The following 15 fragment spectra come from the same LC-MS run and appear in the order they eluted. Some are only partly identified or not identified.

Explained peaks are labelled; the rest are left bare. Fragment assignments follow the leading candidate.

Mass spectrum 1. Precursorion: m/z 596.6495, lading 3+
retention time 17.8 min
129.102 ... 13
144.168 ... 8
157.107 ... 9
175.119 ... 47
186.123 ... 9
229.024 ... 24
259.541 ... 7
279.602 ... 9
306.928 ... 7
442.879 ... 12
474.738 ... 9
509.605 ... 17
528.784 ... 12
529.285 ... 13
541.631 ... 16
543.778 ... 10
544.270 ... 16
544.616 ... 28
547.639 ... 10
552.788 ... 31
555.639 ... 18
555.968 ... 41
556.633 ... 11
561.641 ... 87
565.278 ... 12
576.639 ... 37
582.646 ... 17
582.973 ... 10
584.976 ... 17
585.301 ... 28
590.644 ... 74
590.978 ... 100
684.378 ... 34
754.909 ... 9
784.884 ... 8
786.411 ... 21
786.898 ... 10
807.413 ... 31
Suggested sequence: none found

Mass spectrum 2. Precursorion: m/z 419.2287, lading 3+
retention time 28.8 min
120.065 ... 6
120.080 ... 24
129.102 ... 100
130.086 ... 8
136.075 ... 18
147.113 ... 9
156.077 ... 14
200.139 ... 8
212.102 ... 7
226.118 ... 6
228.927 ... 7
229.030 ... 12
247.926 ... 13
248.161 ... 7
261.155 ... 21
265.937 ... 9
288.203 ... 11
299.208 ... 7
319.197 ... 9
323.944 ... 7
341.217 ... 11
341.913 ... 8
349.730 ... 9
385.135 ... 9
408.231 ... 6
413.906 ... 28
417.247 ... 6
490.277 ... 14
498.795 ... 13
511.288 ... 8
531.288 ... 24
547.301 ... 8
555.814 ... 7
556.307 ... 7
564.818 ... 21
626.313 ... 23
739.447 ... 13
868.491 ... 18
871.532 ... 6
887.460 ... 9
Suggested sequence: no confident match

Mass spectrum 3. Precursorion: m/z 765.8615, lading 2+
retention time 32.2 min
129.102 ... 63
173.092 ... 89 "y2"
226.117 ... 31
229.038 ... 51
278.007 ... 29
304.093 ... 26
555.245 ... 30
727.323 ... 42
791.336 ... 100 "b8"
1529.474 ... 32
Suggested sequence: KM(+15.99)ADSGGQPQLTQPG
Posterior probability: 60%

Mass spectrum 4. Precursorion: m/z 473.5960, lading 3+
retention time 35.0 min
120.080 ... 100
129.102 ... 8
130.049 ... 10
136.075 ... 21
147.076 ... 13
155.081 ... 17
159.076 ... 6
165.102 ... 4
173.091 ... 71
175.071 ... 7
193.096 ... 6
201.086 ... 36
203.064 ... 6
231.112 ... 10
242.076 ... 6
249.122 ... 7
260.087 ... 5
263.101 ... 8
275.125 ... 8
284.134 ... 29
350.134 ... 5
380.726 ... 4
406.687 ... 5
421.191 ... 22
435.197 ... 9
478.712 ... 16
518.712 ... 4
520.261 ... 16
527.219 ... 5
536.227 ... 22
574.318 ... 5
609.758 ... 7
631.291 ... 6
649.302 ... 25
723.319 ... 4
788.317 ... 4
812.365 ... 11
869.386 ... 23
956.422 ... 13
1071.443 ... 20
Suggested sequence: no confident match

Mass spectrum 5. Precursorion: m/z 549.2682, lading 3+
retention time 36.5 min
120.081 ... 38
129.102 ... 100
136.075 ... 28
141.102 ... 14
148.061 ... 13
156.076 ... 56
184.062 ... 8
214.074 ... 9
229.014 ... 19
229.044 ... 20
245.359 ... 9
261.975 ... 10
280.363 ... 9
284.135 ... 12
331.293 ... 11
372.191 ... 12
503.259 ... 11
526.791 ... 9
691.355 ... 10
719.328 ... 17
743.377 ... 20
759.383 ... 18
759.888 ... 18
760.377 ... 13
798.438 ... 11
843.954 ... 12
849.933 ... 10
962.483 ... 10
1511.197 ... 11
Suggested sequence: unassigned

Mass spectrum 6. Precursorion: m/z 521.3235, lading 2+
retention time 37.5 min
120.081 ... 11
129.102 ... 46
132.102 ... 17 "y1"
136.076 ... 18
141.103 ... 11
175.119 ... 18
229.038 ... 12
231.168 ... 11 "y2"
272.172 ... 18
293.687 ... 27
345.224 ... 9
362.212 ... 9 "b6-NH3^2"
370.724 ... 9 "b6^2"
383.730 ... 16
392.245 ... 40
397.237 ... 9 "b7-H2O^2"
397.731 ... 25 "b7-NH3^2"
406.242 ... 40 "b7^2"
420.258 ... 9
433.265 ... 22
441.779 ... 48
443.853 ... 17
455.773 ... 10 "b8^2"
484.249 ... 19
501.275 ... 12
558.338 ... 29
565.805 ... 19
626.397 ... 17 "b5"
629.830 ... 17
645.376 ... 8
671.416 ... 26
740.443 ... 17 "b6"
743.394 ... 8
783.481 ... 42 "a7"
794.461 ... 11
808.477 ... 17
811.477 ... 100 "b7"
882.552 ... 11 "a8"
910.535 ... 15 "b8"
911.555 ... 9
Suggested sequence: KRLVENAVL
Posterior probability: 85%
Mods: none
Elemental formula: C46H84N14O13
Theoretical neutral mass: 1040.6342 Da
Bond coverage: 4 of 8
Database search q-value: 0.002
Probably co-isolated: KRSELEEQQM(+15.99)HLNVGLR/4 at m/z 521.52, with y1 175.119, y3 345.224, b4 501.275, y5 558.338, y6 671.416, y7 808.477

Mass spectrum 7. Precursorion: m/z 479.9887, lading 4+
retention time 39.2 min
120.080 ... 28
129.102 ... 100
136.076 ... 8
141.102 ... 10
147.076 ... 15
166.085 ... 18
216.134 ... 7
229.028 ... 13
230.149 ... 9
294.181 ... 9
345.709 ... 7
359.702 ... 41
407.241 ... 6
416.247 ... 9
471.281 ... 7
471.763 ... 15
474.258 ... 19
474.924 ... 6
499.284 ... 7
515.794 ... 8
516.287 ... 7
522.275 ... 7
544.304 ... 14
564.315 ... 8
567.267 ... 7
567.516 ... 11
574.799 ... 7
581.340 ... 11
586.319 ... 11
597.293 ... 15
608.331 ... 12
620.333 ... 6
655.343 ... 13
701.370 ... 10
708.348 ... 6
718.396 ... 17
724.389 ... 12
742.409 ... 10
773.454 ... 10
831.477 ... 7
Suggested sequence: unknown

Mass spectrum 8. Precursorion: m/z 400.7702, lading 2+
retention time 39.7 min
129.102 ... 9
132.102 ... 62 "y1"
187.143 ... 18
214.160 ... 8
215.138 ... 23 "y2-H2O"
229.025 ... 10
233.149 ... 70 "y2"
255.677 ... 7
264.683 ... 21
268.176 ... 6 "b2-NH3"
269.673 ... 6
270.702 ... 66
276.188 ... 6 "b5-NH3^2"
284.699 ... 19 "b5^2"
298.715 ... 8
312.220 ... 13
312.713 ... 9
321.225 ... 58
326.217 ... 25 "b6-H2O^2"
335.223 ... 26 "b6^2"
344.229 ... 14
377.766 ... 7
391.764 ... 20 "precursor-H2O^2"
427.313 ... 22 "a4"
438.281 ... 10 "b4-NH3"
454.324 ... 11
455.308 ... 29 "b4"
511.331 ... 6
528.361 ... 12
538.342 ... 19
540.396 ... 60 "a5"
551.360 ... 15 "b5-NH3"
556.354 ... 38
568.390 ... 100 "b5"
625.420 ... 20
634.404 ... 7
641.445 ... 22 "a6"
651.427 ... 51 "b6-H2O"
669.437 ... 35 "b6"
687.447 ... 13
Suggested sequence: KRGILTL
Posterior probability: 30%
Also possible: KRVALTI (confidence 10%)
More than one sequence is compatible with the scan.

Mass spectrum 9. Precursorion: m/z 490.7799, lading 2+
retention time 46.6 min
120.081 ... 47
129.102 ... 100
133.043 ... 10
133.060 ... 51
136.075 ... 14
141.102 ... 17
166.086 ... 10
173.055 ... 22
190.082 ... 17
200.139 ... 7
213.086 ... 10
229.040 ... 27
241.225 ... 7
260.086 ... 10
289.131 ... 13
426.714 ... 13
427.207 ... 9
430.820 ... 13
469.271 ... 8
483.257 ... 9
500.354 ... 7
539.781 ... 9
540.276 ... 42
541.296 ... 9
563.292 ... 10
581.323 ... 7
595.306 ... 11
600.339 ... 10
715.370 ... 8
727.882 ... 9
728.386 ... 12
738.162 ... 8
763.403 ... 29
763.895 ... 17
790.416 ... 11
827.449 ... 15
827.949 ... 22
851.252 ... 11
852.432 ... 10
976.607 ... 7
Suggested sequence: none found

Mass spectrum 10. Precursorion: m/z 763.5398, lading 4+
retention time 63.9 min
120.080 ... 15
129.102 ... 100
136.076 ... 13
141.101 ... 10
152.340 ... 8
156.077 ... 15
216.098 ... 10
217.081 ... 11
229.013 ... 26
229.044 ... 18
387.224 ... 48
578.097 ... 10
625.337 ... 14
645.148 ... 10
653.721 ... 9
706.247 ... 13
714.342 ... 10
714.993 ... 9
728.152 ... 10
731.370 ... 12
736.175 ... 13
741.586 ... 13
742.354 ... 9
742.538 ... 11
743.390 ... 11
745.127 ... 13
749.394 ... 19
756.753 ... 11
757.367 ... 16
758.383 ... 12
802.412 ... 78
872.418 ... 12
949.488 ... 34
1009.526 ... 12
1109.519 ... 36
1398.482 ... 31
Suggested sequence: unassigned

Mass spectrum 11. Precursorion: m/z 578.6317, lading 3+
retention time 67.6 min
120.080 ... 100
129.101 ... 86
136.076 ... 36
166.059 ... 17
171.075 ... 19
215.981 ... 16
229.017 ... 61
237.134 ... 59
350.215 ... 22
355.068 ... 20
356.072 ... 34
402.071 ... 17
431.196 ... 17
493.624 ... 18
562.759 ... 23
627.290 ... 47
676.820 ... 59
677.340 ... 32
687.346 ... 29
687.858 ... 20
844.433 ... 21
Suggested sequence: unassigned

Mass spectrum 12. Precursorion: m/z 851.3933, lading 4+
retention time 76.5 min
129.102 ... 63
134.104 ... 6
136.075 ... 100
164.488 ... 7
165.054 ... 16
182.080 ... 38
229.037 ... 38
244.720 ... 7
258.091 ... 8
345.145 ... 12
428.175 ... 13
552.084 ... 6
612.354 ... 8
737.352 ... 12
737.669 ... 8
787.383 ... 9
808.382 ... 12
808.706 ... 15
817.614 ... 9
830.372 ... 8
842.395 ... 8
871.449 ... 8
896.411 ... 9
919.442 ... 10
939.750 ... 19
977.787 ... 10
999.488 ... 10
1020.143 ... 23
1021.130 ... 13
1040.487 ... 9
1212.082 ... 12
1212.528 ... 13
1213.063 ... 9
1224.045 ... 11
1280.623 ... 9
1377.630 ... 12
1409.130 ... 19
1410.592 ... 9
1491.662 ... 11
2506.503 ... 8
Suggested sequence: none found

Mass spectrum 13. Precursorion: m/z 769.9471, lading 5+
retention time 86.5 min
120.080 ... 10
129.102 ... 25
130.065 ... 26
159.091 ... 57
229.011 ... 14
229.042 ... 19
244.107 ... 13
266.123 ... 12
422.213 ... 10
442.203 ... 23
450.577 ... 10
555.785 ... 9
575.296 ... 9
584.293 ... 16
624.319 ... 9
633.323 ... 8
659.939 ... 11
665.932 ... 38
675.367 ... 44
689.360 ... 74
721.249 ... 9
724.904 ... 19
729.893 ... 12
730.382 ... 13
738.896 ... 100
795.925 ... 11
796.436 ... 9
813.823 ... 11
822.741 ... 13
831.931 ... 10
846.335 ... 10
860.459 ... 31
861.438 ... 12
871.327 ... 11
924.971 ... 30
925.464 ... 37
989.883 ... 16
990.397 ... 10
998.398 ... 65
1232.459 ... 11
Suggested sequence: unidentified

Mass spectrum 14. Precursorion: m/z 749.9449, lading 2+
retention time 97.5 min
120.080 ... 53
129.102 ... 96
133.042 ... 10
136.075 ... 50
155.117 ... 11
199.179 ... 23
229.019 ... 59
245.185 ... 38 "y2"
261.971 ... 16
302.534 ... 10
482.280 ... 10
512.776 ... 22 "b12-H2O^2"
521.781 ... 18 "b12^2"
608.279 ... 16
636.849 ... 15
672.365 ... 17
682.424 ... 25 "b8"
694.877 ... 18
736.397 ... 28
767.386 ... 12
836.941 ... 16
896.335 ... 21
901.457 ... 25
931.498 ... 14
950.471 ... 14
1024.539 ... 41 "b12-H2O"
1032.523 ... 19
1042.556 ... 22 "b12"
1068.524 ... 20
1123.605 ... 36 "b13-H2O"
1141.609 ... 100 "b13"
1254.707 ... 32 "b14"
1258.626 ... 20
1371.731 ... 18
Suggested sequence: KGAAALGIGTDSVILI
Posterior probability: 90%
Mods: none
Elemental formula: C67H119N17O21
Theoretical neutral mass: 1497.8766 Da
Bond coverage: 4 of 15
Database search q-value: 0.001

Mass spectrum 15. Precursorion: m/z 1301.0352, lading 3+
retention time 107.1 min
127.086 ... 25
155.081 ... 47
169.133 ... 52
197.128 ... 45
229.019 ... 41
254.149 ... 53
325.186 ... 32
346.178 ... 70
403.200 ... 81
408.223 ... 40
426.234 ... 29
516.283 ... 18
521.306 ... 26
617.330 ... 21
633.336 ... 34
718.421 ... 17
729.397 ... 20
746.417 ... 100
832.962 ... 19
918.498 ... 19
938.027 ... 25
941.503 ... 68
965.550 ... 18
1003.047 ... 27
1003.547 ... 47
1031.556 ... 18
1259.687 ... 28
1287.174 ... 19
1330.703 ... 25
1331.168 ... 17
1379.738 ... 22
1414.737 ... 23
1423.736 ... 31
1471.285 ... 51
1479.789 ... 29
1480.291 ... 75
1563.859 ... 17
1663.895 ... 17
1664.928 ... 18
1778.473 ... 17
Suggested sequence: no confident match

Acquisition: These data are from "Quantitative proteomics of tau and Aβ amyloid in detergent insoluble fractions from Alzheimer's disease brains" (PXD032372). The sample originates from Homo sapiens. Sample conditions: material: frontal cortex; clinical group: Alzheimer's disease. Proteolytic enzyme: Lys-N. Measured on Orbitrap Eclipse (HCD).